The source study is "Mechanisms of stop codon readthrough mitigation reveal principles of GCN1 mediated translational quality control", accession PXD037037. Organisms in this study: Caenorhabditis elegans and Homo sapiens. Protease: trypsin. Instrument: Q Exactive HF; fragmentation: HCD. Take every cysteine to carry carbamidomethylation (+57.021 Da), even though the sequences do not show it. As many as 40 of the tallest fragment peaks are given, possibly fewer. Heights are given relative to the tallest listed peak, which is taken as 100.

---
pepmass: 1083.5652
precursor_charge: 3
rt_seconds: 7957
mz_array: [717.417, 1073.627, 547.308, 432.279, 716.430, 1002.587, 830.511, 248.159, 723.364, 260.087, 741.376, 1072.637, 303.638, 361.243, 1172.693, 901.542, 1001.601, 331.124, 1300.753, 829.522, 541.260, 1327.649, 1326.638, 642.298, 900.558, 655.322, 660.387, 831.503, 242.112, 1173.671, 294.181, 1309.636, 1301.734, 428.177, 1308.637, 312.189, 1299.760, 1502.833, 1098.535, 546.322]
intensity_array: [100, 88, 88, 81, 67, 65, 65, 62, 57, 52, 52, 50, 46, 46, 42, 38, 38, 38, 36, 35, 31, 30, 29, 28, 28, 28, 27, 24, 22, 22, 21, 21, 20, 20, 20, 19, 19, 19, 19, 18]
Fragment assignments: 248.159 [y2 +TK], 361.243 [y3 +L], 432.279 [y4 +A], 547.308 [y5 +N(deam)], 660.387 [y6 +L], 717.417 [y7 +G], 830.511 [y8 +L], 901.542 [y9 +A], 1002.587 [y10 +T], 1073.627 [y11 +A], 1172.693 [y12 +V], 1300.753 [y14 +GA], 1502.833 [y16 +TT], 260.087 [b3 +SGD], 331.124 [b4 +A], 428.177 [b5 +P], 541.260 [b6 +L], 642.298 [b7 +T], 741.376 [b8 +V], 1326.638 [b14], 723.364 [b8-H2O], 1308.637 [b14-H2O], 1309.636 [b14-NH3], 294.181 [internal PLT-H2O], 312.189 [internal PLT], 1327.649 [b14 iso1]
Assignment: SGDAPLTVNELGTAYVSATTGAVATALGLN(deam)ALTK 0.95
PTMs: deamidation on N30
Calculated monoisotopic mass: 3247.6824 Da
Precursor error: -2.6 ppm
Intensity explained: 73%
Bond coverage: 20 of 33
Taxon: Homo sapiens
Observed mass: 3247.674 Da